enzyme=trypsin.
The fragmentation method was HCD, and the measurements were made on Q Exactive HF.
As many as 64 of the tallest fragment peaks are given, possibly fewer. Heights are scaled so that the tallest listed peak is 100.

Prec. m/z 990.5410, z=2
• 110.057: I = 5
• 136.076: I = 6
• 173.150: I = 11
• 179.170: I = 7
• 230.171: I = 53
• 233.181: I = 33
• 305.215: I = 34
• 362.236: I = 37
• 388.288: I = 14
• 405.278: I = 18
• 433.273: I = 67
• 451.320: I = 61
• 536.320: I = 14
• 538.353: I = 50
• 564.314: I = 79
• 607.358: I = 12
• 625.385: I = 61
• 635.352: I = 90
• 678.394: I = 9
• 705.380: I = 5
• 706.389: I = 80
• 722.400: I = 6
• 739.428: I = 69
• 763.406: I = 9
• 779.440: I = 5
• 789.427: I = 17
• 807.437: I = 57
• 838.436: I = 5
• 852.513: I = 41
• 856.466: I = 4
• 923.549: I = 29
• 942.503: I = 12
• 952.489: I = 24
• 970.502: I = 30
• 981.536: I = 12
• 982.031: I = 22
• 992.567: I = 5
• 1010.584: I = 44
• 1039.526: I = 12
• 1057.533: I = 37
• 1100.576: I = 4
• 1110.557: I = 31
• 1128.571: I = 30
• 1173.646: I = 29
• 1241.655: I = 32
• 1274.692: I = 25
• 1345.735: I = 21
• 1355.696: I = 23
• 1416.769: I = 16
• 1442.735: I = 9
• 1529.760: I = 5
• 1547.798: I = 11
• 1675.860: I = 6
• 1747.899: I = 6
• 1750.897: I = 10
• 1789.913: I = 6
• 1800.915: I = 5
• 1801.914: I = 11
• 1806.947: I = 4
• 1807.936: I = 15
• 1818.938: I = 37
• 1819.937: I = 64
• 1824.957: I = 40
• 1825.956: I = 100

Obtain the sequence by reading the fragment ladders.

Charge 2+ and m/z 990.5410 put the neutral mass of the precursor at 1979.067 Da.

The y ladder begins at 19.018 (water plus a proton) and is read from the C-terminus:
y1 451.320: +432.302 = K(+304.21)
y2 538.353: +87.033 = S
y3 625.385: +87.032 = S
y4 739.428: +114.043 = N
y5 852.513: +113.085 = L/I
y6 923.549: +71.036 = A
y7 1010.584: +87.035 = S
y8 1173.646: +163.062 = Y
y9 1274.692: +101.046 = T
y10 1345.735: +71.043 = A
y11 1416.769: +71.034 = A
y12 1547.798: +131.029 = M
Subtract the last y ion from the whole peptide (MH+): 432.28 = a gap consistent with Q, or A + G, after taking off the terminal +304.21

Starting from a proton (1.007), the b series reads from the N-terminus:
b1 362.236: +361.229 = G with the terminal +304.21
b2 433.273: +71.037 = A
b3 564.314: +131.041 = M
b4 635.352: +71.038 = A
b5 706.389: +71.037 = A
b6 807.437: +101.048 = T
b7 970.502: +163.065 = Y
b8 1057.533: +87.031 = S
b9 1128.571: +71.038 = A
b10 1241.655: +113.084 = L/I
b11 1355.696: +114.041 = N
b12 1442.735: +87.039 = S
b13 1529.760: +87.025 = S
Last b ion to whole peptide (MH+, less water): 432.30 = K(+304.21)

The peptide matched here is (tmtpro)-GAMAATYSALNSSK(tmtpro); its mass is calculated as 1979.064 Da. Caveat: nothing in these steps tells L from I.

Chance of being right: 0.99
Ion assignments:
* 451.320 = y1
* 538.353 = y2
* 625.385 = y3
* 739.428 = y4
* 852.513 = y5
* 923.549 = y6
* 1010.584 = y7
* 1173.646 = y8
* 1274.692 = y9
* 1345.735 = y10
* 1416.769 = y11
* 1547.798 = y12
* 362.236 = b1
* 433.273 = b2
* 564.314 = b3
* 635.352 = b4
* 706.389 = b5
* 807.437 = b6
* 970.502 = b7
* 1057.533 = b8
* 1128.571 = b9
* 1241.655 = b10
* 1355.696 = b11
* 1442.735 = b12
* 1529.760 = b13
* 722.400 = y4-NH3
* 992.567 = y7-H2O
* 789.427 = b6-H2O
* 952.489 = b7-H2O
* 1039.526 = b8-H2O
* 1110.557 = b9-H2O
* 405.278 = a2
* 536.320 = a3
* 607.358 = a4
* 678.394 = a5
* 779.440 = a6
* 942.503 = a7
* 1100.576 = a9
* 981.536 = parent-H2O 2+
* 982.031 = parent-NH3 2+
* 136.076 = Imm-Y
* 305.215 = cleaved tag